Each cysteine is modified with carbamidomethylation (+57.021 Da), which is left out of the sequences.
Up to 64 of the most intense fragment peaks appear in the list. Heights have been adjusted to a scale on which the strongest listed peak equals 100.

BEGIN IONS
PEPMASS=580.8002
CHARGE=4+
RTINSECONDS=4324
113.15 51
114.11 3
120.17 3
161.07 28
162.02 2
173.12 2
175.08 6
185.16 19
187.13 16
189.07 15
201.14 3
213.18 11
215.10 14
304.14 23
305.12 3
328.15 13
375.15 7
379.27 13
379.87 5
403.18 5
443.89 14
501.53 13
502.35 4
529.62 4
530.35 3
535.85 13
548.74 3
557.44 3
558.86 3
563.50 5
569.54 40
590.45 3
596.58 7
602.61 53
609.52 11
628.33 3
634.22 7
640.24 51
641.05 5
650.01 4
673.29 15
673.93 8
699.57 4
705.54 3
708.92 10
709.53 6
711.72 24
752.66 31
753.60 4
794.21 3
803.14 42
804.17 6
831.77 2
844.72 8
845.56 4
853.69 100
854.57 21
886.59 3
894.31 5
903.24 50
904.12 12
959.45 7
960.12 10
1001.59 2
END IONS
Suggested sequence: GMDVIVTTSAKTDDEARELLR (confidence 0.99)
Mods: none
Chemical formula: C96H166N28O36S
Theoretical neutral mass: 2319.1740 Da
Precursor mass error: -1.0 ppm
Matched intensity: 66%
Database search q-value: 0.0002
Protein match: Large ribosomal subunit protein uL5 (rplE, A0A147HZW6)
Neutral mass: 2319.172 Da
Order not fixed by the main ion series: G1-M2, S9-K11, A16-R17
Fragment assignments: {"a2": 161.07, "y1": 175.08, "b2": 189.07, "y3++": 201.14, "b3": 304.14, "y6++": 379.27, "b4": 403.18, "y8++": 501.53, "y4": 530.35, "y14+++": 535.85, "y9++": 558.86, "y15+++": 569.54, "y16+++ or b12++": 602.61, "y10++": 609.52, "y17+++": 640.24, "y11++ or y18+++": 673.29, "y12++ or b14-H2O++": 708.92, "y19+++": 711.72, "y13++": 752.66, "y14++": 803.14, "y15-H2O++": 844.72, "y15++": 853.69, "y7": 886.59, "y16++": 903.24, "y17++": 959.45, "y8": 1001.59}

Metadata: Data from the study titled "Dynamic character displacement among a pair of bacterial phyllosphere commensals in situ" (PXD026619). Species in the dataset: Rhizobium sp. Leaf68 and Sphingomonas sp. Leaf257. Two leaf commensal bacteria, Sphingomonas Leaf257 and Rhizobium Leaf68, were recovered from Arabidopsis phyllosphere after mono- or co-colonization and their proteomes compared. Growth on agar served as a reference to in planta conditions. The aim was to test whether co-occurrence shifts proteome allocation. Digestion was done with trypsin. Precursors were fragmented using HCD; instrument: Orbitrap Fusion. Expect fragment mass errors of up to 0.5 m/z.